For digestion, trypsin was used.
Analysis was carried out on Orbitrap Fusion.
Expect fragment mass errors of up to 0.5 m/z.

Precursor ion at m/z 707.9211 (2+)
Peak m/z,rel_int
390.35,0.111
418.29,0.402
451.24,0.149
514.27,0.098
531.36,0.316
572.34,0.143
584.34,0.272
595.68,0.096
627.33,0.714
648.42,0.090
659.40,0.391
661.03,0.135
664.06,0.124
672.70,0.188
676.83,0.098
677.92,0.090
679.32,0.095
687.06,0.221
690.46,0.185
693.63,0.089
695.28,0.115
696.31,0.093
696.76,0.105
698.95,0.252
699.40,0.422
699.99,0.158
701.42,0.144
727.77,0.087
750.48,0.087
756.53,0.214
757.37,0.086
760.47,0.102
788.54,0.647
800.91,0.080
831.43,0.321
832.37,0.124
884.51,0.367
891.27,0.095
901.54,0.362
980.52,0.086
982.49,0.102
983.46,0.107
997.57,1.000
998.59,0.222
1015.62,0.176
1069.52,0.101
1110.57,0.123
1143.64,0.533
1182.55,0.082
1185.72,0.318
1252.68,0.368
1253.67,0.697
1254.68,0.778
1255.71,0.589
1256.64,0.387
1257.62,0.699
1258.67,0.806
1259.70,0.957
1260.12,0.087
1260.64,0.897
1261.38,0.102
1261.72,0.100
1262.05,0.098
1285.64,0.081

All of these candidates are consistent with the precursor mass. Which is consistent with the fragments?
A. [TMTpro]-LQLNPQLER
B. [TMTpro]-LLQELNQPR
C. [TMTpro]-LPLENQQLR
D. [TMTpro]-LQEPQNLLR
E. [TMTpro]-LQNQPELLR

Which one? B, [TMTpro]-LLQELNQPR.

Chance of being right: 99%
Labelled peaks:
997.57: y8
627.33: y5
788.54: b4
1143.64: b7
418.29: b1
659.40: b3
884.51: y7
901.54: b5
531.36: b2
698.95: parent-H2O++
756.53: y6
1015.62: b6
390.35: a1
760.47: a4
514.27: y4
757.37: y6 iso1
980.52: y8-NH3